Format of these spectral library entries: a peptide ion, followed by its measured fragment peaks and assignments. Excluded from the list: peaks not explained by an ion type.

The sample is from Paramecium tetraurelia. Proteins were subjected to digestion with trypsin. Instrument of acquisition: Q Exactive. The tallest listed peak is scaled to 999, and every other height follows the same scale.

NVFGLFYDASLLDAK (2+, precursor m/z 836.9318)
BEGIN PEAKS
mz:120.082 int:260 imm. F
mz:129.103 int:95 y1-H2O
mz:136.077 int:30 imm. Y
mz:147.114 int:41 y1
mz:186.124 int:999 a2
mz:205.098 int:80 FG internal
mz:214.119 int:410 b2
mz:218.151 int:112 y2
mz:304.165 int:25 VFG internal
mz:318.182 int:135 FGL internal
mz:333.177 int:127 y3
mz:343.176 int:32 b3-H2O
mz:361.189 int:183 b3
mz:418.209 int:91 b4
mz:426.169 int:29 FYD internal
mz:446.261 int:126 y4
mz:503.297 int:26 a5
mz:531.293 int:38 b5
mz:559.351 int:38 y5
mz:646.372 int:118 y6
mz:717.420 int:183 y7
mz:815.405 int:32 y8-NH3
mz:832.436 int:267 y8
mz:995.494 int:390 y9
mz:1142.580 int:462 y10
mz:1255.652 int:34 y11
mz:1312.681 int:209 y12
mz:1459.728 int:145 y13
END PEAKS
Estimated confidence: very strong

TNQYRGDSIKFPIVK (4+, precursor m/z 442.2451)
BEGIN PEAKS
mz:120.082 int:890 imm. F
mz:130.087 int:742 y1-NH3
mz:136.076 int:107 imm. Y
mz:147.113 int:954 y1
mz:199.075 int:143 b2-NH3
mz:216.100 int:194 b2
mz:228.172 int:146 y2-H2O
mz:228.663 int:259 y4²⁺
mz:246.182 int:723 y2
mz:310.213 int:267 PIV internal
mz:359.269 int:108 y3
mz:366.246 int:153 y6²⁺
mz:456.317 int:999 y4
mz:466.301 int:156 y8²⁺
mz:517.629 int:205 y13³⁺
mz:555.641 int:293 y14³⁺
mz:603.378 int:701 y5
mz:711.905 int:151 y12²⁺
mz:731.482 int:350 y6
mz:922.401 int:147 b8
END PEAKS
Estimated confidence: very strong

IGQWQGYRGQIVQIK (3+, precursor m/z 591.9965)
BEGIN PEAKS
mz:136.076 int:53 imm. Y
mz:143.119 int:69 a2
mz:147.114 int:246 y1
mz:159.092 int:147 imm. W
mz:171.112 int:144 b2
mz:186.086 int:115 GQ internal
mz:228.134 int:56 VQ internal
mz:260.197 int:211 y2
mz:315.146 int:76 QW internal
mz:370.246 int:84 y3-H2O
mz:371.224 int:132 y3-NH3
mz:388.255 int:108 y3
mz:487.319 int:104 y4
mz:581.341 int:391 y10²⁺
mz:587.791 int:71 b10²⁺
mz:636.856 int:176 y11-NH3²⁺
mz:645.370 int:365 y11²⁺
mz:738.409 int:573 y12²⁺
mz:793.930 int:113 y13-NH3²⁺
mz:802.435 int:170 y13²⁺
mz:822.438 int:204 y14-NH3²⁺
mz:830.949 int:999 y14²⁺
mz:989.484 int:51 b8
mz:1144.625 int:39 y10-NH3
mz:1146.579 int:47 a10
mz:1161.666 int:83 y10
mz:1174.570 int:67 b10
mz:1514.764 int:43 b13
END PEAKS
Estimated confidence: very strong